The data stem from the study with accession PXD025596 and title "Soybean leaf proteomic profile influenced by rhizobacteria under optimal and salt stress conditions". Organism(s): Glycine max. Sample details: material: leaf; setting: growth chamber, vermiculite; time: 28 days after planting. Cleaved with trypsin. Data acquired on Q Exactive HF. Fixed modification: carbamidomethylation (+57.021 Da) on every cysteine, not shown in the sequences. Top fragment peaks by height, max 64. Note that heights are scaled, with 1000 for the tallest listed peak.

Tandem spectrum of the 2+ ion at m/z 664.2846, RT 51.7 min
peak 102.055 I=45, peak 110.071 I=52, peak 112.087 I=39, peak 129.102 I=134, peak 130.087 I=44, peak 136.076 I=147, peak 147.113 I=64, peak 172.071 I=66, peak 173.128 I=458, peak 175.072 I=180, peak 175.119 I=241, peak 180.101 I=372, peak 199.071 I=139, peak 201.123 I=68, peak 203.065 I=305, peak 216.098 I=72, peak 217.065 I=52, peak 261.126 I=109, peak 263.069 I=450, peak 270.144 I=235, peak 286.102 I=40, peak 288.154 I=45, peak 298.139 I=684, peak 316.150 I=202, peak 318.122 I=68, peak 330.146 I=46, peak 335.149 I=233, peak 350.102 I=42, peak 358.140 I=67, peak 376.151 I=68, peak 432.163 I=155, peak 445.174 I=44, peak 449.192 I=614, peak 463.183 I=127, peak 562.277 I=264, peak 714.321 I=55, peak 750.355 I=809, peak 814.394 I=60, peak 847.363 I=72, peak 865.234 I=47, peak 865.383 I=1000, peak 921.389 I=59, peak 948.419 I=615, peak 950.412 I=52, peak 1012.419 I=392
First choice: DSIM[+15.9949]DSTLNCR
Certainty: 50%
Could also be: DSIM[+15.9949]DSTINCR - 50%
Leucine and isoleucine cannot be told apart here.
Measured neutral mass: 1326.555 Da
Ions assigned for the first candidate:
865.38	y7
750.36	y6
298.14	b3-H2O
948.42	y8-CH4SO
449.19	y3
173.13	internal-SI-CO
263.07	internal-M[+15.9949]D
1012.42	y8
203.07	b2
562.28	y4
175.12	y1
335.15	y2
316.15	b3
175.07	a2
432.16	y3-NH3
463.18	b4
261.13	internal-IM[+15.9949]
201.12	internal-SI
318.12	y2-NH3
376.15	internal-IM[+15.9949]D
288.15	a3
445.17	b4-H2O
350.10	internal-M[+15.9949]DS
112.09	imm R-NH3